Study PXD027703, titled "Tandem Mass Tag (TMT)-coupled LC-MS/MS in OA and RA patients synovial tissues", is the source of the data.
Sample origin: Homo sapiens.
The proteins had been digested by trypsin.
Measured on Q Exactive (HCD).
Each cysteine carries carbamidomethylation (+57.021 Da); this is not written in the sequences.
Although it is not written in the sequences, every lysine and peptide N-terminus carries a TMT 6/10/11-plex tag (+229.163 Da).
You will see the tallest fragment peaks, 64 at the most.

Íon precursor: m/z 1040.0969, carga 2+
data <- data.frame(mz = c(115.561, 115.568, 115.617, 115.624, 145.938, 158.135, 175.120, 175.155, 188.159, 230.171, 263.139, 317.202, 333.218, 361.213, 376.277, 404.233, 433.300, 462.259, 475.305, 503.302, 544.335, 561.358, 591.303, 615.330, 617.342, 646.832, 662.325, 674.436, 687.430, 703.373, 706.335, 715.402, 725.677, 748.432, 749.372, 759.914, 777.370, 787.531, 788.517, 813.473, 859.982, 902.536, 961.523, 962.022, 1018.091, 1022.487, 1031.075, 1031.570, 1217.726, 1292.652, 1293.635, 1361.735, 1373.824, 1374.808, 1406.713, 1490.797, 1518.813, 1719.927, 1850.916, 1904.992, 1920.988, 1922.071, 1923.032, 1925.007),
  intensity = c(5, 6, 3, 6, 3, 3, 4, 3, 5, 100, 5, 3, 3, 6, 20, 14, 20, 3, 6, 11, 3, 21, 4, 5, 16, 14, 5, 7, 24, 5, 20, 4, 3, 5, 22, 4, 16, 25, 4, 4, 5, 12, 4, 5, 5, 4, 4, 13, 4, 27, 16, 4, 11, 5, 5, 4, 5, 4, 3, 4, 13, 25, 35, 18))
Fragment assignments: 230.171 [whole tag]; 333.218 [a1]; 361.213 [b1]; 376.277 [y1]; 433.300 [y2]; 462.259 [b2]; 544.335 [y3-NH3]; 561.358 [y3]; 591.303 [b3]; 646.832 [b7++]; 674.436 [y4]; 687.430 [y8++]; 703.373 [b8++]; 706.335 [b4]; 759.914 [b9++]; 787.531 [y5]; 859.982 [y11++]; 902.536 [y6]; 1031.075 [precursor-H2O++]; 1031.570 [precursor-NH3++]; 1292.652 [b7]; 1373.824 [y8]; 1518.813 [b9]
Candidate peptides:
- MTEDNKDLIQGK | 99%
Modifications: only the fixed ones
Mass error: +6.8 ppm
Explained intensity: 53%
Cleavages seen: 10 of 11
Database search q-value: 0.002
Protein match: Protein disulfide-isomerase A3 (PDIA3, P30101)
Position in protein: 247-258
Protein's organism: Homo sapiens
Measured neutral mass: 2078.179 Da
Specificity: one end was not made by the enzyme
Stretches of unproven order: N5-K6